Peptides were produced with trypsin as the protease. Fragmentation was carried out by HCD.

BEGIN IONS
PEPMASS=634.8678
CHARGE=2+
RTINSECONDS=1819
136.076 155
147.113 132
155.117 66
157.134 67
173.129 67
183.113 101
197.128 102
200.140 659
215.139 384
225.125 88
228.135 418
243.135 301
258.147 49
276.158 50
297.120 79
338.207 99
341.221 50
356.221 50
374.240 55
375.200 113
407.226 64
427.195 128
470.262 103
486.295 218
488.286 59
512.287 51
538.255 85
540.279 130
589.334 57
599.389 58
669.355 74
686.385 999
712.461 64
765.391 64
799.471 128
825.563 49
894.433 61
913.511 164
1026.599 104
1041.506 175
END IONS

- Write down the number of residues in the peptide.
  Peptide length = 11 residues.

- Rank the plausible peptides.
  {"ELLNIPTNNIK": "99%"}

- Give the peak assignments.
  y6 (686.385), internal LN-CO (200.140), internal LN (228.135), a2 (215.139), b2 (243.135), y8 (913.511), y1 (147.113), internal PTNNI (540.279), internal PTNN (427.195), y7 (799.471), y9 (1026.599), b4 (470.262), b3-H2O (338.207), b2-H2O (225.125), y6-NH3 (669.355), y4 (488.286), y5 (589.334), y3 (374.240), internal LLN (341.221), b3 (356.221)